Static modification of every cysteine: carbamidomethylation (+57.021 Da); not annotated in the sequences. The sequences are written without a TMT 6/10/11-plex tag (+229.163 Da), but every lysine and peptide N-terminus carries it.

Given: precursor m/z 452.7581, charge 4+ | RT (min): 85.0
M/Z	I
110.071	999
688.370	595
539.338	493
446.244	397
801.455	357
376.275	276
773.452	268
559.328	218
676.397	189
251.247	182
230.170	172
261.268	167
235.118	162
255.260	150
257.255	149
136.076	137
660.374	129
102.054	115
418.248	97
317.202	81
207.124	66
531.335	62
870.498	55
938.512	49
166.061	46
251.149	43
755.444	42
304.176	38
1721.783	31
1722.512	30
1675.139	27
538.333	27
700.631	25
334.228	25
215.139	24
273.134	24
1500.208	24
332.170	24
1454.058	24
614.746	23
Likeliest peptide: SELELHPPHYK, firm, 99%
Error: -0.1 ppm
Organism: Mytilus galloprovincialis
Cleavage: one end was not made by the enzyme
Identified fragments: 110.071 Imm-H | 688.370 b4 | 539.338 y2 | 446.244 b2 | 801.455 b5 | 376.275 y1 | 773.452 y4 | 559.328 b3 | 676.397 y3 | 230.170 whole tag | 235.118 int(HP) | 136.076 Imm-Y | 660.374 a4 | 102.054 Imm-E | 418.248 a2 | 317.202 b1 | 207.124 int(HP-CO) | 531.335 a3 | 870.498 y5 | 938.512 b6 | 251.149 int(LH) | 755.444 y4-H2O | 332.170 int(HPP)

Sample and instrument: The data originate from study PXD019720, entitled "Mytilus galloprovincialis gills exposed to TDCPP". The sample was taken from Mytilus galloprovincialis. Sample details: run type: fraction series; material: gills; mixed conditions: control, solvent control (acetone) and TDCPP 10 µg/L at 7 and 28 days; extract: high pH reversed-phase peptide fraction; fraction: fraction 4. Protein cleavage by trypsin. The peptides were measured on LTQ Orbitrap Elite.